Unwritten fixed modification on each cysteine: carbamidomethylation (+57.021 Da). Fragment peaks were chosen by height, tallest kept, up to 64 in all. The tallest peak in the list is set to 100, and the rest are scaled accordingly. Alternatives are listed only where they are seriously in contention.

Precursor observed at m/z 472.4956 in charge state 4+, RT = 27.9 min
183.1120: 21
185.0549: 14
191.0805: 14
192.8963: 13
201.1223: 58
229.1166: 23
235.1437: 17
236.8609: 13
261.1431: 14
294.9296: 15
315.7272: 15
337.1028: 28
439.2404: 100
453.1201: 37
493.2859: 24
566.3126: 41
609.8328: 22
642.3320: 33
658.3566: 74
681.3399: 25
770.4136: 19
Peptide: EVIDDPSFTLKGSHSVR 0.90
Calculated monoisotopic mass: 1885.9534 Da
Error: -0.1 ppm
Bond coverage: 6 of 16
Neutral mass: 1885.953 Da
Order not shown by the fragments: E1-V2, I3-D5, F8-L10, G12-R17
Explained peaks:
a2+: 201.1223
b2+: 229.1166
y12+++: 439.2404
y10++: 566.3126
y11++: 609.8328
y6+: 642.3320
y12++: 658.3566
y7+: 770.4136

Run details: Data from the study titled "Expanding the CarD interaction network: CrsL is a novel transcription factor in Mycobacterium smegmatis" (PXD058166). Sample origin: Mycolicibacterium smegmatis. Recorded for this sample: material: cells; genotype: wild type (untagged); time: stationary phase (24 h); medium: Middlebrook 7H9 with 0.2% glycerol and 0.05% Tween 80; extract: anti-FLAG immunoprecipitation eluate. Peptides were generated by digestion with trypsin. Acquisition details: instrument Orbitrap Fusion Lumos, fragmentation HCD.